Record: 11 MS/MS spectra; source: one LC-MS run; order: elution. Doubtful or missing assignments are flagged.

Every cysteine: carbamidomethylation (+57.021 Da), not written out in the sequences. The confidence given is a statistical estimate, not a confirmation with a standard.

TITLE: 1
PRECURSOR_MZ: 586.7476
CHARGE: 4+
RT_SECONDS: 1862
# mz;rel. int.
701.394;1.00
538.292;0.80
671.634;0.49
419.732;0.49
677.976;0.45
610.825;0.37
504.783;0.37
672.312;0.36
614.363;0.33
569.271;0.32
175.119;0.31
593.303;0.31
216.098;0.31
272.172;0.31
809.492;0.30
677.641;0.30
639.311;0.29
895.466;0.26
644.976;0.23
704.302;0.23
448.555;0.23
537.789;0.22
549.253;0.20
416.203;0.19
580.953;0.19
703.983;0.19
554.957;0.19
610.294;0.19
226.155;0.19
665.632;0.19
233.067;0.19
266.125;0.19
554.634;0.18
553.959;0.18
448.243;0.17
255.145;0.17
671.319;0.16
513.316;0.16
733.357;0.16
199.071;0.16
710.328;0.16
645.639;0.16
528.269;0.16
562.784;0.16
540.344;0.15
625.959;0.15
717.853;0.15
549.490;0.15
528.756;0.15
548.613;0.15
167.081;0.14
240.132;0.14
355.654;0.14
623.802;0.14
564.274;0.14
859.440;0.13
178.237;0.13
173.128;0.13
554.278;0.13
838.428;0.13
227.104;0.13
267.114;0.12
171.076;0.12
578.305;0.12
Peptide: TNSS[+79.9663]DSERS[+79.9663]PDLGHSTQIPR
Estimated probability: 25%
Also possible: TNS[+79.9663]SDSERS[+79.9663]PDLGHSTQIPR (prob. 25%); TNSSDS[+79.9663]ERS[+79.9663]PDLGHSTQIPR (prob. 20%); TNS[+79.9663]S[+79.9663]DSERSPDLGHSTQIPR (prob. 10%)
Identified fragments (best match): y1 175.119; b2-NH3 199.071; b2 216.098; y2-NH3 255.145; y2 272.172; y7^2+ 419.732; y8^2+ 448.243; y9^2+ 504.783; y4 513.316; y11^2+ 610.825; y5 614.363; y6 701.394

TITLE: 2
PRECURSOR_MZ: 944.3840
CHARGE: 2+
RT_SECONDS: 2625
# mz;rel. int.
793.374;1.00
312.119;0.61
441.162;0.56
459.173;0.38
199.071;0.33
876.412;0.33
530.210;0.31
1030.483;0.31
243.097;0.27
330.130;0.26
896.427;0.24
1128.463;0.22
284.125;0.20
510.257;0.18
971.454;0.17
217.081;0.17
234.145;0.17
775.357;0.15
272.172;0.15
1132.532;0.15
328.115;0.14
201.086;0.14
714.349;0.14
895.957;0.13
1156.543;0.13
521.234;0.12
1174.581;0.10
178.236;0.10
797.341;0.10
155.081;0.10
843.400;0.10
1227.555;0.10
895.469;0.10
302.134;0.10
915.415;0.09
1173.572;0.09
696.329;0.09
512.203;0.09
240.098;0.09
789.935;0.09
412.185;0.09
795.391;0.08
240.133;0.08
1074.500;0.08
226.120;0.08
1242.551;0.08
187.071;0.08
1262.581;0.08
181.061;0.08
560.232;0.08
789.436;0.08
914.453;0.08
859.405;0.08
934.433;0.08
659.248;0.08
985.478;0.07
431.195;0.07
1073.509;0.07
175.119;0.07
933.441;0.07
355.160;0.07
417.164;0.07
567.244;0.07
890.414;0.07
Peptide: [+42.0106]-AESEAETPGT[+79.9663]PGEFESK
Estimated probability: 99%
Identified fragments: internal-PG 155.081; internal-GE 187.071; internal-ES-H2O 199.071; internal-EA 201.086; internal-ES 217.081; y2 234.145; b2 243.097; internal-PGE 284.125; a3 302.134; b3-H2O 312.119; b3 330.130; internal-ESEA 417.164; internal-PGEF 431.195; b4-H2O 441.162; b4 459.173; y4 510.257; b5-H2O 512.203; b5 530.210; internal-PGEFE 560.232; b6 659.248; y7-H2O 775.357; y7 793.374; y8-H3PO4 876.412; y9-H3PO4 933.441; y10-H3PO4 1030.483; y10 1128.463

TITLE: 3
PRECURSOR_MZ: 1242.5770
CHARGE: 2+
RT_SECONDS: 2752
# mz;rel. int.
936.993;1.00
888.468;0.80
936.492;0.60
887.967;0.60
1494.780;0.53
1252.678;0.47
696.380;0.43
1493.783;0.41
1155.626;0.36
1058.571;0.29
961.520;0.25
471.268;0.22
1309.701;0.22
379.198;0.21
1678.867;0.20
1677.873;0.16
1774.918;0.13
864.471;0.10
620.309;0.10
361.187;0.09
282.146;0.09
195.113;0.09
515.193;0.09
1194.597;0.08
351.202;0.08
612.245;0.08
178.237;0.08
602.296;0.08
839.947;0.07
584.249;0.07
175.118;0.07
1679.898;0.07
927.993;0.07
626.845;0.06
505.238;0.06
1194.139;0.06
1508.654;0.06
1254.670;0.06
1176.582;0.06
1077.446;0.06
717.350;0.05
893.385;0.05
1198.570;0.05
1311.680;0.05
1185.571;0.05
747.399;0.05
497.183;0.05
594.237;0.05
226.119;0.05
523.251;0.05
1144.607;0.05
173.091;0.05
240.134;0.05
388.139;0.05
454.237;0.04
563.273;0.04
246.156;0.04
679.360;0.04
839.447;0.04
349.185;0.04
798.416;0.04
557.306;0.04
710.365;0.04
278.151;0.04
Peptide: [+42.0106]-MNSGT[+79.9663]PPPSPSGPPPPPAPQPQAR
Estimated probability: 80%
Also possible: [+42.0106]-MNS[+79.9663]GTPPPSPSGPPPPPAPQPQAR (prob. 20%)
Identified fragments (best match): y1 175.118; internal-PP 195.113; internal-PQ 226.119; y2 246.156; internal-PPS 282.146; internal-GPPP 349.185; internal-PPPS 379.198; y4-NH3 454.237; y4 471.268; b5-H3PO4 515.193; internal-PPSPSG 523.251; internal-PPPPPA 557.306; b6-H3PO4 612.245; y12^2+ 626.845; y6-NH3 679.360; y6 696.380; y15^2+ 747.399; y17^2+ 839.447; y17^2+ 13C 839.947; y8 864.471; y18^2+ 887.967; y18^2+ 13C 888.468; b9-H3PO4 893.385; y19^2+ 936.492; y19^2+ 13C 936.993; y9 961.520; y10 1058.571; y11 1155.626; y12 1252.678; y13 1309.701; y15 1493.783; y15 13C 1494.780; y17 1677.873; y17 13C 1678.867; y18 1774.918

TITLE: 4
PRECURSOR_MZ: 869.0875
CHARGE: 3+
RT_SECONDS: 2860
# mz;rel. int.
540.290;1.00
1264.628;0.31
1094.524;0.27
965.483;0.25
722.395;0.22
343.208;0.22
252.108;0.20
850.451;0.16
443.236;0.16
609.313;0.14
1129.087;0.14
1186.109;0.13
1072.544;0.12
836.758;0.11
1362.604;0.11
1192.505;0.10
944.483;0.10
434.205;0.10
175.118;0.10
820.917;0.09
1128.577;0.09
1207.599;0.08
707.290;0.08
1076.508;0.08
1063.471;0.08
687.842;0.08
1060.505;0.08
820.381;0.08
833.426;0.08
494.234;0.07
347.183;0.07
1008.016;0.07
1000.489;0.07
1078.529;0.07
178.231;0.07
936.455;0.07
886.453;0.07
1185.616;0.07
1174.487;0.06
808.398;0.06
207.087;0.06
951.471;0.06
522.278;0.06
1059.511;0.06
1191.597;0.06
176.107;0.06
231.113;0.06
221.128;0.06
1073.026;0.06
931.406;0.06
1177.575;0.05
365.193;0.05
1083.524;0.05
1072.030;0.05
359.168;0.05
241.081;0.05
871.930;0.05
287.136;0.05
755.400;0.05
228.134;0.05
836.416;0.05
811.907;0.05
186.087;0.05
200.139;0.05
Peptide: HNIEIEYVPRKS[+79.9663]DAGISSADAPR
Estimated probability: 85%
Identified fragments: y1 175.118; b2 252.108; y3 343.208; b3-H2O 347.183; b3 365.193; b4 494.234; y15-H3PO4^2+ 755.400; parent-H3PO4^3+ 836.416; y17-H3PO4^2+ 886.453; y10 944.483; y11 1059.511; y20-H3PO4^2+ 1072.030; b9-NH3 1078.529; y21-H3PO4^2+ 1128.577; y21-H3PO4^2+ 13C 1129.087; y21^2+ 1177.575; y22-H3PO4^2+ 1185.616; y22-H3PO4^2+ 13C 1186.109

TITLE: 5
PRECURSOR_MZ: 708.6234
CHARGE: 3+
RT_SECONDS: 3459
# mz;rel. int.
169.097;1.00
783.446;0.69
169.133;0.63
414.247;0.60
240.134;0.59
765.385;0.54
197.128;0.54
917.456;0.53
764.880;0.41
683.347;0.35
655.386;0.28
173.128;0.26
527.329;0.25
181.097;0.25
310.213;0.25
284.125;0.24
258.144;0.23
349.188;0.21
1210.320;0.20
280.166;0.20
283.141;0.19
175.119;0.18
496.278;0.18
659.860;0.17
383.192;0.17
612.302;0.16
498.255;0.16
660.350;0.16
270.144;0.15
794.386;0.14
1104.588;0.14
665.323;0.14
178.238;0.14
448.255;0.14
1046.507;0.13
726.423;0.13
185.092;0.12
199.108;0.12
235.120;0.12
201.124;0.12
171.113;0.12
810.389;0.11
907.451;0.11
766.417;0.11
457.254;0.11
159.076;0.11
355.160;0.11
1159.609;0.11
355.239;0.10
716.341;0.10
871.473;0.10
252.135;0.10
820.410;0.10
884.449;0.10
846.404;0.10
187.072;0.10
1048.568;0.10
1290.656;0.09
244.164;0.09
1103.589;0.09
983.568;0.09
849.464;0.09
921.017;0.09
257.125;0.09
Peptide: [+42.0106]-MEKSS[+79.9663]S[+79.9663]CESLGAQLPAAR
Estimated probability: 30%
Also possible: [+42.0106]-MEKS[+79.9663]S[+79.9663]SCESLGAQLPAAR (prob. 30%); [+42.0106]-MEKS[+79.9663]SS[+79.9663]CESLGAQLPAAR (prob. 25%)
Identified fragments (best match): y1 175.119; y4 414.247; y5 527.329; y6 655.386; y7 726.423; y8-NH3 766.417; y8 783.446; y10 983.568; b9-H2O 1210.320

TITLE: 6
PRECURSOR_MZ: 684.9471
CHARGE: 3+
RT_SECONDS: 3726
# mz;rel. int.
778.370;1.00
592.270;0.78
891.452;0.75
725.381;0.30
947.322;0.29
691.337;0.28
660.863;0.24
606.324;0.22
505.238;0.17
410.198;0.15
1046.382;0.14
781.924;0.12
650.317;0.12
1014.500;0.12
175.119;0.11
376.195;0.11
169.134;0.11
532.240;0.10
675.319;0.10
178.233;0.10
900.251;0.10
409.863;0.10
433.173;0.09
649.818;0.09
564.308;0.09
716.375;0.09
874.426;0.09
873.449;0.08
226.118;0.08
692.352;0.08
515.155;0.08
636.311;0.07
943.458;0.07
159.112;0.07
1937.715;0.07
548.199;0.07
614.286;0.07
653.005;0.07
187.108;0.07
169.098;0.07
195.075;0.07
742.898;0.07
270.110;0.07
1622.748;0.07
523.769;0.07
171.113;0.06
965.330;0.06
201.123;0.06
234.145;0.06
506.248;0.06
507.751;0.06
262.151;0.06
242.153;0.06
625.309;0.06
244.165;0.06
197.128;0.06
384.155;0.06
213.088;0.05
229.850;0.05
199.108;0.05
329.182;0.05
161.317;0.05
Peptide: DS[+79.9663]STCPGDYVLSVSENSR
Estimated probability: 35%
Also possible: DSST[+79.9663]CPGDYVLSVSENSR (prob. 35%); DSS[+79.9663]TCPGDYVLSVSENSR (prob. 30%)
Identified fragments (best match): internal-SV-CO 159.112; internal-SV-H2O 169.098; y1 175.119; internal-SV 187.108; internal-LS 201.123; y2 262.151; internal-PGD 270.110; y3 376.195; internal-PGDY 433.173; y4 505.238; internal-PGDYV 532.240; y5 592.270; y6 691.337; y7 778.370; y8-H2O 873.449; y8-NH3 874.426; y8 891.452; b8 900.251; b9-H3PO4 965.330

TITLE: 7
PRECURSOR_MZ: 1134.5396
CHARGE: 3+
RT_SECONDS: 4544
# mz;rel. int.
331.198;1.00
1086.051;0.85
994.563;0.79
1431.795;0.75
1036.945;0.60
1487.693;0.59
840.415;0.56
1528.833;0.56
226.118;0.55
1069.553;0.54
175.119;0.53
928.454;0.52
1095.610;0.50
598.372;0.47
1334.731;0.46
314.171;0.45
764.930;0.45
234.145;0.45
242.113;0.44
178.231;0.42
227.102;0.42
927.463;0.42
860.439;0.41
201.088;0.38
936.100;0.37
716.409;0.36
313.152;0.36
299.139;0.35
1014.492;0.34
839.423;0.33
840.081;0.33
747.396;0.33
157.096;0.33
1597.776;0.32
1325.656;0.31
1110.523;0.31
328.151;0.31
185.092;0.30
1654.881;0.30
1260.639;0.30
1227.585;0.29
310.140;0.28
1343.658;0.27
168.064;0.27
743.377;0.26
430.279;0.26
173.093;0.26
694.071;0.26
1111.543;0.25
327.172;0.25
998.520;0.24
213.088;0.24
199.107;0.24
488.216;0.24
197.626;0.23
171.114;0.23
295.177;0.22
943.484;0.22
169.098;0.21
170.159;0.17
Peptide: SPGAFDMSGVGGSLAESVGS[+79.9663]PPPAATPTPTPPTRK
Estimated probability: 65%
Also possible: SPGAFDMSGVGGSLAES[+79.9663]VGSPPPAATPTPTPPTRK (prob. 10%); SPGAFDMS[+79.9663]GVGGSLAESVGSPPPAATPTPTPPTRK (prob. 10%); SPGAFDMSGVGGS[+79.9663]LAESVGSPPPAATPTPTPPTRK (prob. 5%)
Identified fragments (best match): a2 157.096; b2 185.092; internal-PGA 226.118; b3 242.113; b4 313.152; internal-LAE 314.171; internal-PGAFD 488.216; y5 598.372; y14^2+ 716.409; y15^2+ 764.930; y16-H2O^2+ 839.423; y9 994.563; y10 1095.610; y13 1334.731; y14 1431.795; y15 1528.833; y17-H3PO4 1654.881

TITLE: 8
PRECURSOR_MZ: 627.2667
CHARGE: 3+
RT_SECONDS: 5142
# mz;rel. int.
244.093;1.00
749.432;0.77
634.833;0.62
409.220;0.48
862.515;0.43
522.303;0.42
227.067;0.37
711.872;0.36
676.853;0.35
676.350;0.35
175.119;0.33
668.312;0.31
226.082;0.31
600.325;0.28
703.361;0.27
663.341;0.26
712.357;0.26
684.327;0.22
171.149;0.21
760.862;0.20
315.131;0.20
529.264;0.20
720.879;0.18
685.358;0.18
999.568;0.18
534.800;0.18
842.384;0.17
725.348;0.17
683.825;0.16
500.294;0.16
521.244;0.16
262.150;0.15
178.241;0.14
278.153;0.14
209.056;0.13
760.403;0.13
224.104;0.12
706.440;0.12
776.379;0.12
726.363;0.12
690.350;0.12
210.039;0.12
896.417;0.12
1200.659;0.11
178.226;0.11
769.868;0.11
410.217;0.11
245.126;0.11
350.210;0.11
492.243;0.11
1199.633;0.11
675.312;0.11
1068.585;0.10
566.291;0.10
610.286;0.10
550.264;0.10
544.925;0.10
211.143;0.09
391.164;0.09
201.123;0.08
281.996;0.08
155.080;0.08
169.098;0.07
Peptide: DQATS[+79.9663]MS[+79.9663]HINLLFSR
Estimated probability: 95%
Identified fragments: y1 175.119; b2-H2O 226.082; b2-NH3 227.067; b2 244.093; y2-NH3 245.126; y2 262.150; b3 315.131; y3 409.220; y8^2+ 500.294; y4 522.303; y9-H3PO4^2+ 534.800; y10-H3PO4^2+ 600.325; y11-H3PO4^2+ 683.825; y11-H3PO4^2+ 13C 684.327; y6 749.432; y13-H3PO4^2+ 769.868; y7 862.515; y8 999.568; y9-H3PO4 1068.585; y10-H3PO4 1199.633

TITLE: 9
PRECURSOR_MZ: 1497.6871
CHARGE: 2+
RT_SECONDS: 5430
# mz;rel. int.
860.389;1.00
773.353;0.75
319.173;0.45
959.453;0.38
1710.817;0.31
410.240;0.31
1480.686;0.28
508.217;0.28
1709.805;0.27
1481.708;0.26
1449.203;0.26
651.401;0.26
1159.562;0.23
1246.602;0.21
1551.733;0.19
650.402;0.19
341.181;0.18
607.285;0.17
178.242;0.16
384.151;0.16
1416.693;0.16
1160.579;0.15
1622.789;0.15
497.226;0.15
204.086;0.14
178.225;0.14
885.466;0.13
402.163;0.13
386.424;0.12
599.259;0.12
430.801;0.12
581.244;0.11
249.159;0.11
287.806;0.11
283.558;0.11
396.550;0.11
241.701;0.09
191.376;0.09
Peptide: IYIDS[+79.9663]PTNTSISAASFSSLVSPQGGDGSR
Estimated probability: 60%
Also possible: IYIDSPTNTS[+79.9663]ISAASFSSLVSPQGGDGSR (prob. 15%); IYIDSPTNT[+79.9663]SISAASFSSLVSPQGGDGSR (prob. 10%); IYIDSPT[+79.9663]NTSISAASFSSLVSPQGGDGSR (prob. 5%)
Identified fragments (best match): a2 249.159; y3 319.173; y8 773.353; y9 860.389; y10 959.453; y12 1159.562; y13 1246.602; b14-H3PO4 1416.693; y15 1480.686; y16 1551.733; y17 1622.789; y18 1709.805; y18 13C 1710.817

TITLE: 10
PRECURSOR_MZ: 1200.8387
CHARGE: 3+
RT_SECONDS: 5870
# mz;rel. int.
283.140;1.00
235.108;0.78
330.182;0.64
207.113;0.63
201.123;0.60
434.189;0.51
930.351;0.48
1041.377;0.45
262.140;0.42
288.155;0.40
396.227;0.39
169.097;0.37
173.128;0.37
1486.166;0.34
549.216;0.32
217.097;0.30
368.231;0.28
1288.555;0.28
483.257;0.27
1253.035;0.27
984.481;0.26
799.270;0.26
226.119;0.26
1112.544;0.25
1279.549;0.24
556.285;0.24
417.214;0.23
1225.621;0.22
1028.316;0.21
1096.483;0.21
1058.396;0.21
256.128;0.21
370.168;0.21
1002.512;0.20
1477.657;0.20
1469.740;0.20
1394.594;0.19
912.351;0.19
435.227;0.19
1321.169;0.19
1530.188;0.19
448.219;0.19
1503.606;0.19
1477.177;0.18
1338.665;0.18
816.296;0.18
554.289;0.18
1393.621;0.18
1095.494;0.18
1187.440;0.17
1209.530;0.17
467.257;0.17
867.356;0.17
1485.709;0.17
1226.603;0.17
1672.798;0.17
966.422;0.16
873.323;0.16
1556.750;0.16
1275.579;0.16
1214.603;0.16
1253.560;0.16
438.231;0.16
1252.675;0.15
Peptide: FSISPANIASFSLTHLTDSDIEQGGS[+79.9663]S[+79.9663]EDGDKD
Estimated probability: 55%
Identified fragments: a2 207.113; b2-H2O 217.097; b2 235.108; internal-SPA 256.128; y2 262.140; internal-PAN 283.140; internal-SIS 288.155; b3-H2O 330.182; internal-PANI 396.227; b4-H2O 417.214; y4 434.189; b4 435.227; y5 549.216; y10-H3PO4 1028.316; b28-H3PO4^2+ 1477.657

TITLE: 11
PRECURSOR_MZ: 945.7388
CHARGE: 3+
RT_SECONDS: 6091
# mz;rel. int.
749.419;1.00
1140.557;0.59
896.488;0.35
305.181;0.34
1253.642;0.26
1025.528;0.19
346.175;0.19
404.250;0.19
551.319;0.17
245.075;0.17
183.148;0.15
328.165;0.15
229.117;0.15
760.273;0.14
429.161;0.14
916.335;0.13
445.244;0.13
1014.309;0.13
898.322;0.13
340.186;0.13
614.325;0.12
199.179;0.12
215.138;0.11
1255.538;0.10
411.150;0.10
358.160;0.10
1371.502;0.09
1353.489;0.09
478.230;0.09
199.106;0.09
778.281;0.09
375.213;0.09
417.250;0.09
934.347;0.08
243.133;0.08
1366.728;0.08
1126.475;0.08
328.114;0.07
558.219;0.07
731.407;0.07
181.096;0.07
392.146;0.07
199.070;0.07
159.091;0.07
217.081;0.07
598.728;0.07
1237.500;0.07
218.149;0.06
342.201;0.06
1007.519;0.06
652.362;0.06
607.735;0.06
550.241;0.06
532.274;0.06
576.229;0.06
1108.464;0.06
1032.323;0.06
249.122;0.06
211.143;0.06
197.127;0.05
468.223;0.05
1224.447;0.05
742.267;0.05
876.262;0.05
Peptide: ESETFS[+79.9663]DSS[+79.9663]PIEIIDEFPTFVSAK
Estimated probability: 35%
Also possible: ESET[+79.9663]FSDSS[+79.9663]PIEIIDEFPTFVSAK (prob. 20%); ESETFSDS[+79.9663]S[+79.9663]PIEIIDEFPTFVSAK (prob. 20%); ESETFS[+79.9663]DS[+79.9663]SPIEIIDEFPTFVSAK (prob. 10%)
Identified fragments (best match): internal-PT-H2O 181.096; internal-PI-CO 183.148; b2-H2O 199.070; internal-PT 199.106; internal-PI 211.143; internal-IE-CO 215.138; b2 217.081; y2 218.149; internal-ID 229.117; internal-IE 243.133; internal-DE 245.075; internal-TF 249.122; y3 305.181; b3-H2O 328.114; internal-FPT-H2O 328.165; internal-PIE 340.186; internal-IID 342.201; internal-FPT 346.175; internal-IDE 358.160; y7^2+ 375.213; internal-DEF 392.146; y4 404.250; b4-H2O 429.161; internal-PTFV 445.244; internal-PTFVS 532.274; y5 551.319; b5-H2O 576.229; y6 652.362; y7-H2O 731.407; y7 749.419; b7-H3PO4 778.281; b7 876.262; y8 896.488; y9-H2O 1007.519; y9 1025.528; b9-H3PO4 1032.323; y10 1140.557; y11 1253.642; y12 1366.728; b12-H3PO4 1371.502

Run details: The sample analysed here came from Mus musculus. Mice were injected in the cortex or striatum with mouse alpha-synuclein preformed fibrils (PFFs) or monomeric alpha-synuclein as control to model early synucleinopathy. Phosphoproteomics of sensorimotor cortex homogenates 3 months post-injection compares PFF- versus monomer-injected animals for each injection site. The sample: strain: C57; material: sensorimotor cortex homogenate; treatment: monomeric alpha-synuclein (control); time: 3 months post-injection; extract: phosphopeptide enrichment (PolyMAC). Digestion protease: trypsin. Instrument: Orbitrap Fusion Lumos (fragmentation by HCD).